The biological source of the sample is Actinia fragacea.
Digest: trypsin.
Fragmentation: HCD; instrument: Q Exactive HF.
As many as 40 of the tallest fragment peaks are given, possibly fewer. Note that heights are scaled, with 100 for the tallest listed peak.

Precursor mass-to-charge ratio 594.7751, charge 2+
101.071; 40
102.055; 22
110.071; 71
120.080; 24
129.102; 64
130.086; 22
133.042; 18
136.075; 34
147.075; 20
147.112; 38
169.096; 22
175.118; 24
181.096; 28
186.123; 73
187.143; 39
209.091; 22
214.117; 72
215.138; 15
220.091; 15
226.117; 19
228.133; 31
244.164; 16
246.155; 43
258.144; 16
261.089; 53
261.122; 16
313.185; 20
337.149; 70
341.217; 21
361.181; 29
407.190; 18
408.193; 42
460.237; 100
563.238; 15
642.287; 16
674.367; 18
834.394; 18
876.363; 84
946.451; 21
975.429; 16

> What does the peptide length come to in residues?
The peptide has 11 residues.

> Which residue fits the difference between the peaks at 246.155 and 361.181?
Subtraction gives 115.026, which matches the residue mass of aspartate (D) (115.027).

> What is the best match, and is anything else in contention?
NVVPTDSN[Deamidated]DAR, probability 98%

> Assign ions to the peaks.
ion	m/z
y1	175.118
a2	186.123
b2	214.117
y2	246.155
b3	313.185
y3	361.181
y5	563.238
y8	876.363
y9	975.429

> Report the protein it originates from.
Uncharacterized protein LOC116306956 (LOC116306956, A0A6P8J6W2, Actinia tenebrosa), residues 104 to 114.

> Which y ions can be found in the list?
y1, y2, y3, y5, y8 and y9.